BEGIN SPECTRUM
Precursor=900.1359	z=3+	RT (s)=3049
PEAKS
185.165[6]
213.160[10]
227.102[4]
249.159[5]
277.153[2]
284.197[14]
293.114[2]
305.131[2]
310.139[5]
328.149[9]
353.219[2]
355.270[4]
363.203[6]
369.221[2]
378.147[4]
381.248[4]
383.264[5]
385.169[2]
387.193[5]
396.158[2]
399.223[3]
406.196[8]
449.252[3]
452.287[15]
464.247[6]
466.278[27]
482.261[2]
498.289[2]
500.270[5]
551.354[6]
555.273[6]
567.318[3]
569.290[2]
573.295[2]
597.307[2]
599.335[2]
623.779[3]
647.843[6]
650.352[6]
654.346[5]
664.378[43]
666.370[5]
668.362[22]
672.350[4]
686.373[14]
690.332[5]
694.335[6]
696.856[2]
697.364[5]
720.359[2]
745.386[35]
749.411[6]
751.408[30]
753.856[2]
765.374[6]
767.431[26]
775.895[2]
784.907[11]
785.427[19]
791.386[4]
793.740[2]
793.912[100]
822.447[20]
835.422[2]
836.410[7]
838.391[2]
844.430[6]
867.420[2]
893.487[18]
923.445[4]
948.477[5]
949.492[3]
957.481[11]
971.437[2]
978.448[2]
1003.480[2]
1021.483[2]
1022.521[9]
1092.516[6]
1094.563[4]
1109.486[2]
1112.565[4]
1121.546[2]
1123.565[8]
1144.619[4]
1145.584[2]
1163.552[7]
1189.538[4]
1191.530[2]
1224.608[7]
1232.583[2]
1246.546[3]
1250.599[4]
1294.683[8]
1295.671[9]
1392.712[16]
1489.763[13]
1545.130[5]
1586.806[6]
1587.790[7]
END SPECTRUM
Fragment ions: a2 (185.165); b2 (213.160); PE internal (227.102); b3 (284.197); PET-H2O internal (310.139); PET internal (328.149); a4 (355.270); PPPA internal (363.203); y3 (369.221); b4 (383.264); LAVD internal (399.223); y4-NH3 (449.252); PPPAT internal (464.247); y4 (466.278); b5 (498.289); y5 (567.318); b6 (599.335); y6 (664.378); b7-H2O (668.362); b7 (686.373); y14++ (696.856); y15++ (745.386); y7 (751.408); b8-H2O (767.431); y16-H2O++ (784.907); b8 (785.427); y16++ (793.912); y8 (822.447); y17-H2O++ (835.422); y17++ (844.430); y9 (893.487); y19-H2O++ (948.477); y19++ (957.481); y10 (1022.521); b11-H2O (1094.563); b11 (1112.565); y11 (1123.565); y12 (1224.608); y13 (1295.671); y14 (1392.712); y15 (1489.763); y16 (1586.806)
Interpretation: VLAVDTSVPETPPPATTEAASPTPPPR, firm, 99%
Calculated mass: 2697.3861 Da
Protein's organism: Psylliodes chrysocephalus
Neutral mass: 2697.386 Da
Stretches of unproven order: V1-L2, P9-E10, P25-R27

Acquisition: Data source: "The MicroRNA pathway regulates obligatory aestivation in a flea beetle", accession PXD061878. Species: Psylliodes chrysocephalus. Experimental condition: material: whole body, adult females (pool of 4). Peptides were generated by digestion with trypsin. Instrument: Q Exactive; fragmentation: HCD.